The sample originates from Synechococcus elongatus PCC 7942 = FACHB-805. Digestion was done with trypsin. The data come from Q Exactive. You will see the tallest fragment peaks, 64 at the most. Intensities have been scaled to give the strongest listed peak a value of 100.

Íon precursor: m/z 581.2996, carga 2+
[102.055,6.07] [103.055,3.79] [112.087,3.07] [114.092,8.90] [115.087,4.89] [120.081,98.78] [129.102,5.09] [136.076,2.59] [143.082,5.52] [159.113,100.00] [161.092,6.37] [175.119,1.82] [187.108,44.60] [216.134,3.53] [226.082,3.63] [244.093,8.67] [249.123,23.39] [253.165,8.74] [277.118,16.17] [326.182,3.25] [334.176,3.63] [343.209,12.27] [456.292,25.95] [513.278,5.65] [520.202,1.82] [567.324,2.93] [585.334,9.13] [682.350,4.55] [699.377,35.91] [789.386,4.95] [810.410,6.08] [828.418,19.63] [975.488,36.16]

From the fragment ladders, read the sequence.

Precursor m/z 581.2996, charge 2+, neutral mass 1160.585 Da.

Reading the y ions from the C-terminus, with water plus a proton (19.018) as the start:
y? 343.209: +324.191 = a gap, not read here
y? 456.292: +113.083 = L/I
y? 585.334: +129.042 = E
y? 699.377: +114.043 = N
y? 828.418: +129.041 = E
From the end of the y ladder to the whole peptide (MH+): 333.17 = a gap, not read here

b ions: N-terminus first, starting mass one proton (1.007):
b2 187.108: +186.101 = a gap that could be S + V
b3 334.176: +147.068 = F
b? 975.488: +641.312 = a gap, not read here
From the final b ion to the whole peptide (MH+ minus water): 168.09 = a gap that could be A + P

Across the two ladders, b 975.488 to the complement of y 343.209: 156.10 = R

Reading, N- to C-terminus: (186.101 Da)FENELR(168.09 Da) (unresolved stretches are given as masses). Each L may be isoleucine.

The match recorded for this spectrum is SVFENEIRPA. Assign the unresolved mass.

SV weighs 186.100, for the gap of 186.101.
PA weighs 168.090, for the gap of 168.09.
Total: 1160.583 Da calculated, 1160.585 Da from the precursor.

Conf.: very strong
Assigned peaks: 159.113 (a2), 120.081 (imm. F), 187.108 (b2), 975.488 (b8), 699.377 (y6), 456.292 (y4), 249.123 (int. FE-CO), 828.418 (y7), 277.118 (int. FE), 343.209 (y3), 585.334 (y5), 244.093 (int. EN), 810.410 (y7-H2O), 102.055 (imm. E), 513.278 (int. NEIR), 682.350 (y6-NH3), 226.082 (int. EN-H2O), 334.176 (b3), 326.182 (y3-NH3), 112.087 (imm. R-NH3), 567.324 (y5-H2O), 520.202 (int. FENE)